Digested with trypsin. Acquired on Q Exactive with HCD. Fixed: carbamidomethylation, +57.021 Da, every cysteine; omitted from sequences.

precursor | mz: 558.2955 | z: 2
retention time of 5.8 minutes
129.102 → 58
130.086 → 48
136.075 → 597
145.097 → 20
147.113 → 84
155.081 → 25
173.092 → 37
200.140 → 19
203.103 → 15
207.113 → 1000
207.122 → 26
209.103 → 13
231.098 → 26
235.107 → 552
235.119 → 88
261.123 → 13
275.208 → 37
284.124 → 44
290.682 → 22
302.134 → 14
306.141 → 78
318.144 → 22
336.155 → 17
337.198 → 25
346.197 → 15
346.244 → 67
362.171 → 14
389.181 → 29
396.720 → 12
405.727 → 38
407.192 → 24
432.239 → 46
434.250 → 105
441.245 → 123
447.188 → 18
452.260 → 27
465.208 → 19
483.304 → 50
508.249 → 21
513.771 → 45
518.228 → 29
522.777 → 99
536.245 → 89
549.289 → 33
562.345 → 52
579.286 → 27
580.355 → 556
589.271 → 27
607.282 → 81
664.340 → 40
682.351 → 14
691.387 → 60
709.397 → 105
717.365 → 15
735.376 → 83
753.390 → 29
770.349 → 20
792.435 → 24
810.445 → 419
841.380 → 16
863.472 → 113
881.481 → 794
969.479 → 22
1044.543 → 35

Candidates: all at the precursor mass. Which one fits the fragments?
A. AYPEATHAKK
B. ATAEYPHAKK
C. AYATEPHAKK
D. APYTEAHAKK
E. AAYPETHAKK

Answer: C
Matched b and y ions per candidate: 12 for A, 13 for B, 19 for C, 9 for D and 12 for E.

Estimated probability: 0.99
Ion assignments: 207.113 = a(2) | 881.481 = y(8) | 136.075 = Y immonium | 580.355 = y(5) | 235.107 = b(2) | 810.445 = y(7) | 441.245 = y(8)(2+) | 863.472 = y(8)-18 | 434.250 = int. PHAK | 709.397 = y(6) | 522.777 = y(9)(2+) | 235.119 = int. PH | 147.113 = y(1) | 306.141 = b(3) | 346.244 = y(3) | 691.387 = y(6)-18 | 129.102 = y(1)-18 | 483.304 = y(4) | 130.086 = y(1)-17 | 432.239 = y(8)-18(2+) | 513.771 = y(9)-18(2+) | 284.124 = int. ATE-18 | 405.727 = y(7)(2+) | 173.092 = int. AT | 275.208 = y(2) | 1044.543 = y(9) | 549.289 = precursor-18(2+) | 389.181 = b(4)-18 | 518.228 = b(5)-18 | 231.098 = int. TE | 207.122 = int. PH-28 | 337.198 = int. HAK | 155.081 = int. AT-18 | 407.192 = b(4) | 792.435 = y(7)-18 | 318.144 = int. YAT-18 | 290.682 = y(5)(2+) | 969.479 = b(9) | 145.097 = int. AT-28 | 770.349 = b(7) | 200.140 = int. AK | 465.208 = int. TEPH | 336.155 = int. YAT | 841.380 = b(8) | 346.197 = y(6)-18(2+) | 203.103 = int. TE-28 | 302.134 = int. ATE | 209.103 = int. HA | 396.720 = y(7)-18(2+)